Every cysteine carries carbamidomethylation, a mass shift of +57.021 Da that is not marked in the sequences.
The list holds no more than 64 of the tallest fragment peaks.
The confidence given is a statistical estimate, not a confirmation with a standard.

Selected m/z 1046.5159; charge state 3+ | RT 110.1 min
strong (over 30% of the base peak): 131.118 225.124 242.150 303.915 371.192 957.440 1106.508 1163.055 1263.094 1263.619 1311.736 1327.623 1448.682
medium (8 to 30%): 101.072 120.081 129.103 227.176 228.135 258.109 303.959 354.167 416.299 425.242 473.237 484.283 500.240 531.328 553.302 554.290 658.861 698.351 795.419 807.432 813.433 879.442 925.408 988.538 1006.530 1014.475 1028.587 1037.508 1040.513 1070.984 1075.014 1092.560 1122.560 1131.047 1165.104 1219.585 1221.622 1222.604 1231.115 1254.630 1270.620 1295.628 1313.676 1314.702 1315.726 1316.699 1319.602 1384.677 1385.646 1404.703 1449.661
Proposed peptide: LQELESLIANLGTGDDM[Oxidation]VTDQAFEDRLK
How sure: confident, 99%
Competing matches: nothing close
Modified residues: oxidation on M17
Chemical formula: C133H217N35O50S
Calculated monoisotopic mass: 3136.5234 Da
Matched intensity: 59%
Bond coverage: 14 of 27
From protein: Laminin subunit gamma-1 (Lamc1, P02468)
Organism: Mus musculus
Precursor neutral mass: 3136.526 Da
Stretches of unproven order: L1-Q2, N10-L11, G12-V18, T19-D20, Q21-A22, F23-E24, R26-K28
What each peak is: 416.299 is y3; 531.328 is y4; 807.432 is y6; 1006.530 is y8; 1222.604 is y10; 957.440 is y17 2+; 1070.984 is y19 2+; 1106.508 is y20 2+; 1163.055 is y21 2+; 1219.585 is y22 2+; 1263.094 is y23 2+; 1327.623 is y24 2+; 1448.682 is y26 2+; 242.150 is b2; 371.192 is b3; 484.283 is b4; 813.433 is b7; 129.103 is y1-H2O; 988.538 is y8-H2O; 1404.703 is y12-CH4SO; 1131.047 is y21-CH4SO 2+; 1231.115 is y23-CH4SO 2+; 1295.628 is y24-CH4SO 2+; 225.124 is b2-NH3; 354.167 is b3-NH3; 795.419 is b7-H2O; 1040.513 is precursor-H2O 3+; 227.176 is int LI; 228.135 is int NL; 258.109 is int QE; 101.072 is imm(Q); 120.081 is imm(F)

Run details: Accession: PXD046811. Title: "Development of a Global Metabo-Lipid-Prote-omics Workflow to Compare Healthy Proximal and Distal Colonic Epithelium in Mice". The material is from Mus musculus. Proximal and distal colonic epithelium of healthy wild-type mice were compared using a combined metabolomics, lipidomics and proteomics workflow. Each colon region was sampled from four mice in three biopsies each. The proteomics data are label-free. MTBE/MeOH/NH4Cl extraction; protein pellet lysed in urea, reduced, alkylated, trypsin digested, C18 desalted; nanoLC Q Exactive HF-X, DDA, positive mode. Sample conditions: genotype: wild type; health: healthy. Enzyme: trypsin. Which instrument and fragmentation? Q Exactive HF-X and HCD.